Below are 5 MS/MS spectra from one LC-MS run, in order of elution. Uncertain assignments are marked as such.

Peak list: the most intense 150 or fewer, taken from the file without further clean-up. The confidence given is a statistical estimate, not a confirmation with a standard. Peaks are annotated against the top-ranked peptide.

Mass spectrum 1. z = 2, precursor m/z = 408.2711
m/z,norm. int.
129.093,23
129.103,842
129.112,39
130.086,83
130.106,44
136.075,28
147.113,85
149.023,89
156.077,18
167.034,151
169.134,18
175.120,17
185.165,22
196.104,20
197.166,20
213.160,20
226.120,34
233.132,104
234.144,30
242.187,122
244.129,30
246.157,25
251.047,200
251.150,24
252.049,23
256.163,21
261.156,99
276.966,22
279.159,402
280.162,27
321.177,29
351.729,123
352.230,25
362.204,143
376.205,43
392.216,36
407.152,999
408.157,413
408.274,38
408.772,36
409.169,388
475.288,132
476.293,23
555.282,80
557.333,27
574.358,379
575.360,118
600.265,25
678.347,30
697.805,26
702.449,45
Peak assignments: 147.113 -> y1, 261.156 -> y2, 362.204 -> y3, 475.288 -> y4, 574.358 -> y5, 702.449 -> y6, 351.729 -> y6 2+, 242.187 -> b2, 129.103 -> y1-H2O, 130.086 -> y1-NH3, 244.129 -> y2-NH3, 557.333 -> y5-NH3, 408.274 -> prec 2+, 130.106 -> y1-H2O isotope, 352.230 -> y6 2+ isotope, 408.772 -> prec 2+ isotope, 476.293 -> y4 isotope, 575.360 -> y5 isotope
Call: LKVLTNK
Estimated confidence: 0.99
Error: +0.0 ppm
Cleavages seen: 6 of 6
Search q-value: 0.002

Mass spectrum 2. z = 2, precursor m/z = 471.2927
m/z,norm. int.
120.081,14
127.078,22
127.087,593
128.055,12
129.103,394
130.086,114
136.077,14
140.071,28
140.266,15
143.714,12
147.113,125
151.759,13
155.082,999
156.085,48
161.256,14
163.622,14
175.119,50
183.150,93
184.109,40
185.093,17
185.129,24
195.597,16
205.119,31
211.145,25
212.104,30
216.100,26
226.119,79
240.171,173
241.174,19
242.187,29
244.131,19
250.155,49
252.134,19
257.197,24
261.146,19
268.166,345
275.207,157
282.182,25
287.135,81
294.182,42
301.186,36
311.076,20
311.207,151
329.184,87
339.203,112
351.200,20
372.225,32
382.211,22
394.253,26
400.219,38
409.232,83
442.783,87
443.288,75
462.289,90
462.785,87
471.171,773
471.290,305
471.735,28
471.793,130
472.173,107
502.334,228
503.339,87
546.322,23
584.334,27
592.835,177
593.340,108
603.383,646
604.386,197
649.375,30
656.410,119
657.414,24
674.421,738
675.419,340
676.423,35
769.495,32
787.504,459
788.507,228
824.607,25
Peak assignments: 147.113 -> y1, 275.207 -> y2, 502.334 -> y5, 603.383 -> y6, 674.421 -> y7, 787.504 -> y8, 394.253 -> y8 2+, 442.783 -> y9 2+, 155.082 -> b2, 268.166 -> b3, 339.203 -> b4, 129.103 -> y1-H2O, 130.086 -> y1-NH3, 257.197 -> y2-H2O, 656.410 -> y7-H2O, 769.495 -> y8-H2O, 250.155 -> b3-H2O, 127.087 -> a2, 240.171 -> a3, 311.207 -> a4, 462.289 -> prec-H2O 2+, 471.290 -> prec 2+, 183.150 -> internal-PL-CO, 185.129 -> internal-LA, 211.145 -> internal-PL, 216.100 -> internal-TGG, 242.187 -> internal-IK, 282.182 -> internal-PLA, 287.135 -> internal-ATGG, 329.184 -> internal-TGGI, 156.085 -> b2 isotope, 241.174 -> a3 isotope, 443.288 -> y9 2+ isotope, 471.793 -> prec 2+ isotope, 503.339 -> y5 isotope, 604.386 -> y6 isotope, 657.414 -> y7-H2O isotope, 675.419 -> y7 isotope, 676.423 -> y7 2nd isotope, 788.507 -> y8 isotope
Call: GPLATGGIKK
Estimated confidence: 0.99
Error: +0.3 ppm
Cleavages seen: 7 of 9
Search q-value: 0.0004

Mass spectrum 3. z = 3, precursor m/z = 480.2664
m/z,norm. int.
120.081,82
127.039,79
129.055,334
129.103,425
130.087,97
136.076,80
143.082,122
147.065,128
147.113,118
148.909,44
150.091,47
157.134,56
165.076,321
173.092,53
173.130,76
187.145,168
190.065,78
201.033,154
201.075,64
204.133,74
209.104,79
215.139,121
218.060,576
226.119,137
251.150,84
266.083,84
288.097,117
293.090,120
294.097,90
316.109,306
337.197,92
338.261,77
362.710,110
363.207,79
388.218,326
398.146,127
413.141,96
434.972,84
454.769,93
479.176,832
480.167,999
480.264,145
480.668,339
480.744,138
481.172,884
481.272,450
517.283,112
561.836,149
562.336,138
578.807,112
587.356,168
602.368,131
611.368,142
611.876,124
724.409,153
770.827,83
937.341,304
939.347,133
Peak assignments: 147.113 -> y1, 388.218 -> y4, 587.356 -> y6, 724.409 -> y7, 362.710 -> y7 2+, 454.769 -> y9 2+, 561.836 -> y11 2+, 611.368 -> y12 2+, 218.060 -> b2, 129.103 -> y1-H2O, 130.087 -> y1-NH3, 602.368 -> y12-H2O 2+, 517.283 -> b10-H2O 2+, 190.065 -> a2, 480.264 -> prec 3+, 337.197 -> internal-HAK, 562.336 -> y11 2+ isotope
Call: GC[Carbamidomethyl]VTIAIHAKPGSK
Estimated confidence: 0.99
Error: +0.8 ppm
Cleavages seen: 7 of 13
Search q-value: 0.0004

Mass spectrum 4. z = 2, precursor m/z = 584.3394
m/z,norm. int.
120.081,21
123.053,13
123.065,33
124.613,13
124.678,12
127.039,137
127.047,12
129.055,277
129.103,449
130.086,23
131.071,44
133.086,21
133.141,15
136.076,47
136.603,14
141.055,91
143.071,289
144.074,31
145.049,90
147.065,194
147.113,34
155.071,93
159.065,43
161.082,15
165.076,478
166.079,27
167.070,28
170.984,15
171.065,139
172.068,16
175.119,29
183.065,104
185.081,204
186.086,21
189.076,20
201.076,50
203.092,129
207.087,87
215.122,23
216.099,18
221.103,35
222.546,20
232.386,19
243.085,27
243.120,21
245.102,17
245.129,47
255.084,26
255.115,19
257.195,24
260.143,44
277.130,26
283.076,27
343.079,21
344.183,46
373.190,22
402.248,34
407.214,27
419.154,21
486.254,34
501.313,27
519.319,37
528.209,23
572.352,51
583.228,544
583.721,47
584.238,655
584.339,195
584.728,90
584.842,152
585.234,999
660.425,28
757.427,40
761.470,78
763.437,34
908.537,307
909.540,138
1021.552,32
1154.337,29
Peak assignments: 147.113 -> y1, 660.425 -> y5, 761.470 -> y6, 908.537 -> y7, 260.143 -> b2, 407.214 -> b3, 1021.552 -> b8, 129.103 -> y1-H2O, 130.086 -> y1-NH3, 243.120 -> b2-NH3, 584.339 -> prec 2+, 120.081 -> imm(F), 584.842 -> prec 2+ isotope, 909.540 -> y7 isotope
Call: MKFTRPLFK
Estimated confidence: 0.90
Error: +0.7 ppm
Cleavages seen: 4 of 8
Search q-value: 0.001

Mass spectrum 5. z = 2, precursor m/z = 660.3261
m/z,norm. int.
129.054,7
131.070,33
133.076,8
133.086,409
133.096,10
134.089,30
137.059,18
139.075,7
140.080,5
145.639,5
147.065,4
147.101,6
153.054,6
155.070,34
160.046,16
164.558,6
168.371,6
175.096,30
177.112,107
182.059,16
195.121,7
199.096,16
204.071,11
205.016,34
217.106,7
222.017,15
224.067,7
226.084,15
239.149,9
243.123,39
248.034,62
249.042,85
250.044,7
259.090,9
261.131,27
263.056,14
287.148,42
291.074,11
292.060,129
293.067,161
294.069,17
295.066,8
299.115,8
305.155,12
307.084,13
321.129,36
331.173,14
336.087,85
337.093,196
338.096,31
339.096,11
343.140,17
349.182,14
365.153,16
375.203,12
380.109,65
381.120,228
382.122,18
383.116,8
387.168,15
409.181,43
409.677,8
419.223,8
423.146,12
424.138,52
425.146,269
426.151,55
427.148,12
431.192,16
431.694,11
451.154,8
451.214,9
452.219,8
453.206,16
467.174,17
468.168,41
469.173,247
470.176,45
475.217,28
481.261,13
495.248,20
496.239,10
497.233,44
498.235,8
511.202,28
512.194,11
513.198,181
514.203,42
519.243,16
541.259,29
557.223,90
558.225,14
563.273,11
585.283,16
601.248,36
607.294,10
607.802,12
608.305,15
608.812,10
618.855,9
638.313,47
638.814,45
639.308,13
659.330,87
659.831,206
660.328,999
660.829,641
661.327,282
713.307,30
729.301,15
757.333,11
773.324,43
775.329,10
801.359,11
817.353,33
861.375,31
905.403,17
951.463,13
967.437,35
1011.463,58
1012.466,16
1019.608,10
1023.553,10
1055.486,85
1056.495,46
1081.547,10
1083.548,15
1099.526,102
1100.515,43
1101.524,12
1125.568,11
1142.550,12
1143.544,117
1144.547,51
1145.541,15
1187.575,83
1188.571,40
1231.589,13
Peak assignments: nothing assigned
Call: not identified

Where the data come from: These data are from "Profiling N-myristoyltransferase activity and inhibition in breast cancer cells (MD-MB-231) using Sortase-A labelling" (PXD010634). The sample originates from Homo sapiens. Experimental condition: strain: MDA-MB-231; material: cell lysate; treatment: IMP-1088 (NMT inhibitor); dose: 100 nM; time: 24 h; medium: low-glucose DMEM with 10% FBS; extract: no SrtA control, biotin peptide enrichment. The protease here was trypsin. Fragmentation: HCD; instrument: Q Exactive.